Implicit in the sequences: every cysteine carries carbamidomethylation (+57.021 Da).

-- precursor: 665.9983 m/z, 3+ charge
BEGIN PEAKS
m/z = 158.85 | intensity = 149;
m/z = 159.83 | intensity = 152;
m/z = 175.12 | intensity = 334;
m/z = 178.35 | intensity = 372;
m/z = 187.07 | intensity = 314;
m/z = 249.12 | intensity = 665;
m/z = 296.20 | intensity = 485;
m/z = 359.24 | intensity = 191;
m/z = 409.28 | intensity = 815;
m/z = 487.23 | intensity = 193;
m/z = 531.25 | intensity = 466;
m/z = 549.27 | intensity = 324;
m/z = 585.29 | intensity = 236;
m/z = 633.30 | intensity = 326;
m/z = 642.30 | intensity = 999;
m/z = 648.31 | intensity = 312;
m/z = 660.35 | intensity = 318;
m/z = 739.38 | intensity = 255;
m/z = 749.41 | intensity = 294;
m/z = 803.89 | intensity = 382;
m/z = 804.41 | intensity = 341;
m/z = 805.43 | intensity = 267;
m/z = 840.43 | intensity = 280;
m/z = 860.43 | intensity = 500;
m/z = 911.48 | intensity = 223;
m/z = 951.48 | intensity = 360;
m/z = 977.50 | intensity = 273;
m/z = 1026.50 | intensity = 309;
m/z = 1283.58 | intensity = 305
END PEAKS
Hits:
1. EFLD[Dehydrated]LIDAADATGHADIAR [favoured, 70%]
2. EFLDLID[Dehydrated]AADATGHADIAR [outside chance, 15%]
Observed mass: 1994.973 Da
Fragment ions for the first candidate:
mz,ion
175.12,y1
359.24,y3
739.38,y7
840.43,y8
911.48,y9
1026.50,y10
549.27,y11++
1283.58,y13
642.30,y13++
803.89,y16++
860.43,y17++
487.23,b4
633.30,y13-H2O++
249.12,a2
187.07,internal DA

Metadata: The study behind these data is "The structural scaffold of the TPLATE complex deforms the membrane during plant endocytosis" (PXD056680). The sample under study is from Arabidopsis thaliana. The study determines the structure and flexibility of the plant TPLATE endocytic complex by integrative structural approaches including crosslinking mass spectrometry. The proteins had been digested by trypsin.